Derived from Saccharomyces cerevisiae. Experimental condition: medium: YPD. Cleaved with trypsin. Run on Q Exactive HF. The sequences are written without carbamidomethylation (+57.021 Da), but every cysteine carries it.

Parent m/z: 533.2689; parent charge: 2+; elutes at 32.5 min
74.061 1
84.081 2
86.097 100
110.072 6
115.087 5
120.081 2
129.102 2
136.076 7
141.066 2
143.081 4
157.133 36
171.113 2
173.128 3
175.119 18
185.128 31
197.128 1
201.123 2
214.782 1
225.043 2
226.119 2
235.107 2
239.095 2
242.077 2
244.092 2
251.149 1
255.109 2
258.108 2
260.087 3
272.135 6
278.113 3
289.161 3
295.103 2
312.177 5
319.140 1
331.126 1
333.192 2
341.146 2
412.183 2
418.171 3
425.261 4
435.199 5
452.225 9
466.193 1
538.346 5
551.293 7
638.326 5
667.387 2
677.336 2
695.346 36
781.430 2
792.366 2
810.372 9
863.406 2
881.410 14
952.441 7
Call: IAADGSVYNR
Estimated probability: 99%
PTMs: none
Molecular formula: C45H72N14O16
Precursor error: -1.7 ppm
From protein: Hexokinase-2 (HXK2, P04807)
Protein positions: 414-423
Specificity: one end was not made by the enzyme
Residues whose order the peaks leave open: none
Fragment assignments: 86.097: immonium L/I | 115.087: int. AA-28 | 136.076: immonium Y | 143.081: int. AA | 157.133: a2 | 175.119: y1 | 185.128: b2 | 242.077: int. DGS-18 | 244.092: int. ADG | 258.108: int. AAD | 260.087: int. DGS | 272.135: y2-17 | 278.113: int. YN | 289.161: y2 | 331.126: int. ADGS | 435.199: y3-17 | 452.225: y3 | 551.293: y4 | 638.326: y5 | 677.336: y6-18 | 695.346: y6 | 792.366: y7-18 | 810.372: y7 | 863.406: y8-18 | 881.410: y8 | 952.441: y9